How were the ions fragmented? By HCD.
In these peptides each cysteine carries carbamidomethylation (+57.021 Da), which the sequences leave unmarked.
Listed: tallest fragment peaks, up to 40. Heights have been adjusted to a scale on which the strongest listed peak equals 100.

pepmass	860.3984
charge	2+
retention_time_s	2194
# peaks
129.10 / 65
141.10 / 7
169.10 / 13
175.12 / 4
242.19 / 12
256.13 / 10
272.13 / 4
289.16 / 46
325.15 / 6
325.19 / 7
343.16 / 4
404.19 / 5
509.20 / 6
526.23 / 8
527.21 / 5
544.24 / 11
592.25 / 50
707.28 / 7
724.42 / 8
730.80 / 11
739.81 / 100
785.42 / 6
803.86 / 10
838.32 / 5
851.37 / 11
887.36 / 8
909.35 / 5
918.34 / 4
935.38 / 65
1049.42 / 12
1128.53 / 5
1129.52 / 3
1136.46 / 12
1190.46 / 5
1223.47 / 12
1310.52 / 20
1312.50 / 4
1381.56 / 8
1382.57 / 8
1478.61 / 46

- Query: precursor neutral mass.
  1718.782 Da, found by subtracting 1.00728 from the m/z and multiplying the difference by 2.

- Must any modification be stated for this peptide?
  No, nothing to report.

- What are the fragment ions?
  175.12 y1, 289.16 y2, 404.19 y3, 592.25 y5, 707.28 y6, 838.32 y7, 935.38 y8, 1049.42 y9, 1136.46 y10, 1310.52 y12, 1381.56 y13, 1478.61 y14, 739.81 y14^2, 803.86 y15^2, 242.19 b2, 785.42 b8, 1128.53 b11, 272.13 y2-NH3, 730.80 y14-H2O^2, 141.10 PA-CO internal, 169.10 PA internal, 256.13 PAS internal, 544.24 PASSSN internal, 1382.57 y13 13C

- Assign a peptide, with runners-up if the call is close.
  1. LKPASSSNPMDGMDNR	99%